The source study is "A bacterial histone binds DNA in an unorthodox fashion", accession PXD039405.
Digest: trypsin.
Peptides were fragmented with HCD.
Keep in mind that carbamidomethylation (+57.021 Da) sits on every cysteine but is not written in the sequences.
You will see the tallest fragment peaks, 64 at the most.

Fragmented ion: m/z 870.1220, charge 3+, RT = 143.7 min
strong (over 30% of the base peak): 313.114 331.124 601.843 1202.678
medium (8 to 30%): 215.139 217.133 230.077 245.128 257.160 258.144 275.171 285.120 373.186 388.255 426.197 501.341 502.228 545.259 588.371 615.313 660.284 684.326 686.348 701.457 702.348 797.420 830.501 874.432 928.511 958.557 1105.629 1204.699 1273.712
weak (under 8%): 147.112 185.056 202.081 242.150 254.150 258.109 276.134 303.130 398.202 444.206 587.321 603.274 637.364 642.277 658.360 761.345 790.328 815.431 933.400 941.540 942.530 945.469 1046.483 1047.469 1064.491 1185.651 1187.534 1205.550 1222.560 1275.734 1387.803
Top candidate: DNTLTDFSGLGTLAPFQEISIIQK 99%
Mods: none
Precursor error: +0.4 ppm
Share of listed intensity explained: 79%
Protein match: Outer membrane beta-barrel domain-containing protein (B9G79_14355, A0A1Z3NAZ9)
Organism: Bdellovibrio bacteriovorus
Annotation:
147.112,y1
202.081,a2
215.139,int. TL
217.133,int. PF-CO
230.077,b2
242.150,int. IQ
245.128,int. PF
257.160,y2-H2O
258.109,int. QE
258.144,y2-NH3
275.171,y2
276.134,int. FQ
303.130,a3
313.114,b3-H2O
331.124,b3
373.186,int. PFQ
388.255,y3
426.197,b4-H2O
444.206,b4
501.341,y4
502.228,int. PFQE
545.259,b5
588.371,y5
601.843,y10 2+
615.313,int. PFQEI
637.364,y11 2+
642.277,b6-H2O
660.284,b6
701.457,y6
702.348,int. PFQEIS
790.328,b7-NH3
830.501,y7
933.400,b9-H2O
941.540,y8-NH3
958.557,y8
1046.483,b10-H2O
1047.469,b10-NH3
1064.491,b10
1105.629,y9
1185.651,y10-NH3
1202.678,y10
1222.560,b12
1273.712,y11